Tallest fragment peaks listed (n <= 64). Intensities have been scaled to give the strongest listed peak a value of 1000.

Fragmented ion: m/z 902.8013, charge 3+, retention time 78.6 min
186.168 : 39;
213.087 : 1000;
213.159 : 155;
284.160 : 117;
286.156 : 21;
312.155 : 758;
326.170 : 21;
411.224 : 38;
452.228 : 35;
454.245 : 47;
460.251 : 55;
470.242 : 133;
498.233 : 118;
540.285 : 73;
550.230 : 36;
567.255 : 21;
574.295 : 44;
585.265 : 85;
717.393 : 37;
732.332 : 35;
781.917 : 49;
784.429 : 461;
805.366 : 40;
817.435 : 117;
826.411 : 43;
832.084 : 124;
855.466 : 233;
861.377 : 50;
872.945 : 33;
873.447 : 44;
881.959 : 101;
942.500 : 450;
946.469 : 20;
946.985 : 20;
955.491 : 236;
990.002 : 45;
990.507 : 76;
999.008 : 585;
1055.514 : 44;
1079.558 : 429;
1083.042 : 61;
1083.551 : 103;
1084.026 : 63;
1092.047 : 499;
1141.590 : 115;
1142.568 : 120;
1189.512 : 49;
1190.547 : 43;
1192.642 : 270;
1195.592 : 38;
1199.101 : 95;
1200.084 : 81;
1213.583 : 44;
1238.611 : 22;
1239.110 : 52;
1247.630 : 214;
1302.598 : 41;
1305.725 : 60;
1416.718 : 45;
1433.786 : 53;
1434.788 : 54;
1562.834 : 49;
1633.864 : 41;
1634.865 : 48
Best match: VLPDVWSFEAEQILHSAPLNGLDR
Reliability: 0.99
Runners-up: none
Monoisotopic mass: 2705.3813 Da
Precursor mass error: +0.3 ppm
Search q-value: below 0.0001
Source protein: Uncharacterized protein (CCNA_00636, A0A0H3C692)
Protein positions: 247-270
Stretches of unproven order: V1-L2, P18-L19, G21-R24
Ion assignments:
ion	m/z
y(4)+	460.251
y(5)+ +N	574.295
y(7)+ +PL	784.429
y(8)+ +A	855.466
y(9)+ +S	942.500
y(10)+ +H	1079.558
y(10)++	540.285
y(11)+ +L	1192.642
y(12)+ +I	1305.725
y(13)+ +Q	1433.786
y(13)++	717.393
y(14)+ +E	1562.834
y(14)++	781.917
y(15)+ +A	1633.864
y(15)++	817.435
y(16)++ +E	881.959
y(17)++ +F	955.491
y(18)++ +S	999.008
y(19)++ +W	1092.047
y(20)++ +V	1141.590
y(21)++ +D	1199.101
y(22)++ +P	1247.630
y(22)+++	832.084
b(2)+ +VL	213.159
y(16)-H2O++	872.945
y(16)-NH3++	873.447
y(17)-NH3++	946.985
y(18)-H2O++	990.002
y(19)-H2O++	1083.042
y(22)-H2O++	1238.611
y(22)-NH3++	1239.110
b(9)-H2O+	1055.514
int PD	213.087
int VW	286.156
int PDV	312.155
int LPD	326.170
int PDVW	498.233
int WSFE	550.230
int PDVWS	585.265
int PDVWSF	732.332
y(18)-H2O++ iso1	990.507
y(19)-H2O++ iso1	1083.551
y(13)+ iso1	1434.788
y(15)+ iso1	1634.865

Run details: Source species: Caulobacter vibrioides. Digest: trypsin. The instrument in this experiment was Q Exactive Plus; ions were fragmented by HCD.